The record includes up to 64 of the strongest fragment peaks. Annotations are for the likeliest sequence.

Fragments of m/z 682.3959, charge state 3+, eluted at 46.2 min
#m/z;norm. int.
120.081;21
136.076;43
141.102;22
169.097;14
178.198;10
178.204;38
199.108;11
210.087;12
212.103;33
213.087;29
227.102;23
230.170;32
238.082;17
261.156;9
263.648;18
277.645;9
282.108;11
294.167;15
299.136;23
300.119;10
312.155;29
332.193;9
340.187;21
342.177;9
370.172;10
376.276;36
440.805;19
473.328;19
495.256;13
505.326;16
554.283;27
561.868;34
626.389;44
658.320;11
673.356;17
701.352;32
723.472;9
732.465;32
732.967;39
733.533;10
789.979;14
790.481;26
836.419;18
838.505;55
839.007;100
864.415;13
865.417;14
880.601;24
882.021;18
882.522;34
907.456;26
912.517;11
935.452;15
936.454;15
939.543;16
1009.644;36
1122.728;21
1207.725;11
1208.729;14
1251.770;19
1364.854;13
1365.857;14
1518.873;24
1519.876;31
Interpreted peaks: 376.276 (y(1)) | 733.533 (y(2)) | 880.601 (y(3)) | 440.805 (y(3)++) | 1009.644 (y(4)) | 505.326 (y(4)++) | 1122.728 (y(5)) | 561.868 (y(5)++) | 1251.770 (y(6)) | 626.389 (y(6)++) | 1364.854 (y(7)) | 732.465 (y(8)++) | 789.979 (y(9)++) | 838.505 (y(10)++) | 882.021 (y(11)++) | 169.097 (b(2)) | 370.172 (b(4)) | 141.102 (a(2)) | 342.177 (a(4)) | 282.108 (internal SPD-H2O) | 299.136 (internal PNS) | 300.119 (internal SPD) | 312.155 (internal PDV) | 554.283 (internal PDVLE) | 120.081 (immonium F) | 230.170 (tag ion) | 732.967 (y(8)++ isotope) | 790.481 (y(9)++ isotope) | 839.007 (y(10)++ isotope) | 882.522 (y(11)++ isotope) | 1365.857 (y(7) isotope)
Leading candidate: APNSPDVLEIEFK[+229.1629]K[+229.1629]
P(correct): 99%
PTMs: a TMT 6/10/11-plex tag on K13 and a TMT 6/10/11-plex tag on K14
Chemical formula: C88[13C]8H155N19[15N]2O27
Intensity explained: 57%
Cleavages seen: 12 of 13
From protein: Argininosuccinate synthase (Ass1, P16460)
Precursor neutral mass: 2044.166 Da
Order not shown by the fragments: A1-P2

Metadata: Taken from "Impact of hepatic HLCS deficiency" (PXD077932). Biological source: Mus musculus. Recorded for this sample: run type: fraction series; material: liver; genotype: Hlcs floxed; time: 24 h fasted; tmt mix: eGFP-injected control and iCre-injected Hlcs liver knockout; fraction: 1. The protease here was trypsin. Peptides were fragmented with HCD and the spectra were recorded on Orbitrap Fusion Lumos.